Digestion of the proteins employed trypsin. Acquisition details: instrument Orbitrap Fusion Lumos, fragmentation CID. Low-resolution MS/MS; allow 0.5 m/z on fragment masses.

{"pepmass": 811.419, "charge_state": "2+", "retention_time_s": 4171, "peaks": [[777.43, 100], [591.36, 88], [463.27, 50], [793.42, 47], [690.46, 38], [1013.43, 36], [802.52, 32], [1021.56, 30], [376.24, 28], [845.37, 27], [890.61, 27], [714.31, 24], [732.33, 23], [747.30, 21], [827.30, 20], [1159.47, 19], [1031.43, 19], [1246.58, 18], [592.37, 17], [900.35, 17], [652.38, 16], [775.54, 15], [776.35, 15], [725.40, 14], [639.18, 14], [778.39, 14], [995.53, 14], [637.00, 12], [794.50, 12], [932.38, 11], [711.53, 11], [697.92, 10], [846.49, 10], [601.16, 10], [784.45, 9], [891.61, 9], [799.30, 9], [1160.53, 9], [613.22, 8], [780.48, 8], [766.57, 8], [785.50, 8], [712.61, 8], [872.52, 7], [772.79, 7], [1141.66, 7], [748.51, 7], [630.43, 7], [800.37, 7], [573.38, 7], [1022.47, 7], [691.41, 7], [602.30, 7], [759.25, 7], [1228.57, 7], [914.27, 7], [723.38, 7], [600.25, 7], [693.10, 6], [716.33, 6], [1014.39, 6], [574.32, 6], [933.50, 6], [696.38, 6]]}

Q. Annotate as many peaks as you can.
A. 376.24 -> y1 +K(+229.16) | 463.27 -> y2 +S | 591.36 -> y3 +Q | 690.46 -> y4 +V | 777.43 -> y5 +S | 890.61 -> y6 +L | 1021.56 -> y7 +M | 601.16 -> b5 | 732.33 -> b6 +M | 845.37 -> b7 +L | 932.38 -> b8 +S | 1031.43 -> b9 +V | 1159.47 -> b10 +Q | 1246.58 -> b11 +S | 872.52 -> y6-H2O | 714.31 -> b6-H2O | 827.30 -> b7-H2O | 914.27 -> b8-H2O | 1013.43 -> b9-H2O | 1228.57 -> b11-H2O | 802.52 -> precursor-H2O++ | 592.37 -> y3 13C | 691.41 -> y4 13C | 778.39 -> y5 13C | 846.49 -> b7 13C | 891.61 -> y6 13C | 933.50 -> b8 13C | 1022.47 -> y7 13C | 1160.53 -> b10 13C

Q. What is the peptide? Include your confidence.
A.
  EVDEQMLSVQSK(+229.16) (prob. 0.99)

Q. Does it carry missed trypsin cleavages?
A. No missed sites.

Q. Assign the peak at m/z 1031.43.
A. Ion: b9. m/z: 1031.43. Corresponds to the first 9 residues (EVDEQMLSV), charge 1+.